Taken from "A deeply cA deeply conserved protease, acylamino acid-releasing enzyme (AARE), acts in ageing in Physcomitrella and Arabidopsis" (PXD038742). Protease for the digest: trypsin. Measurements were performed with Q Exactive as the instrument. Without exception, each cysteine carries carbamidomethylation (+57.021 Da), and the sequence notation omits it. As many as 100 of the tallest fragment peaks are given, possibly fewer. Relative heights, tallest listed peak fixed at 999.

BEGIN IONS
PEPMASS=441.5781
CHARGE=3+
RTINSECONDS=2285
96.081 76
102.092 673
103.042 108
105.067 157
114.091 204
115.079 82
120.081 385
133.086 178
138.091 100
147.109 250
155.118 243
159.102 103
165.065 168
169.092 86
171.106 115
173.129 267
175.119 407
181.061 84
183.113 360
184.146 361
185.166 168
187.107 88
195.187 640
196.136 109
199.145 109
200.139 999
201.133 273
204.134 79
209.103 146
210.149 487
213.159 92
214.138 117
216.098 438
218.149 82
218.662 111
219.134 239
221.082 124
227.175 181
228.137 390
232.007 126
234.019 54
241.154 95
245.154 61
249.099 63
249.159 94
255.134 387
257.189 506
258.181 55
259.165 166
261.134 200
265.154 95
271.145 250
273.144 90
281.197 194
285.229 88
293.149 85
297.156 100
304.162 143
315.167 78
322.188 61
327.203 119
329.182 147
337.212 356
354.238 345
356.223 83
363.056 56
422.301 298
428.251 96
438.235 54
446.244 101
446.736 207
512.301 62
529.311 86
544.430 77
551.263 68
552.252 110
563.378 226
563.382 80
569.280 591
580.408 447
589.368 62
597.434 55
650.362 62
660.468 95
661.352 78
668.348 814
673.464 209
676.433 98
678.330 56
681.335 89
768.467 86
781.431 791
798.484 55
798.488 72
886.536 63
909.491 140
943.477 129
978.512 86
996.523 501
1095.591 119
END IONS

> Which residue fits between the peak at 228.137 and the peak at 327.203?
The step is 99.066; valine (V) has residue mass 99.068 and matches it.

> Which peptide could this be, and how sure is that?
NLVSQLVQHER (confidence 99%)

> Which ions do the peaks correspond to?
y1 175.12
a2 200.14
b2 228.14
int VSQ-H2O 297.16
y2 304.16
int VSQ 315.17
b3 327.20
int SQL 329.18
int LVSQ 428.25
y7-H2O²⁺ 446.24
y7-NH3²⁺ 446.74
y4-H2O 551.26
y4-NH3 552.25
y4 569.28
y5 668.35
y6 781.43
y7 909.49
y8-H2O 978.51
y8 996.52
y9 1095.59

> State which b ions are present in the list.
b2 and b3.

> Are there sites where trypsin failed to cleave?
Zero.

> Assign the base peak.
m/z 200.139 = a2; the first 2 residues (NL), charge 1+, minus CO.

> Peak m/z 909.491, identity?
Ion y7 is the peak at m/z 909.491: the last 7 residues (QLVQHER), charge 1+.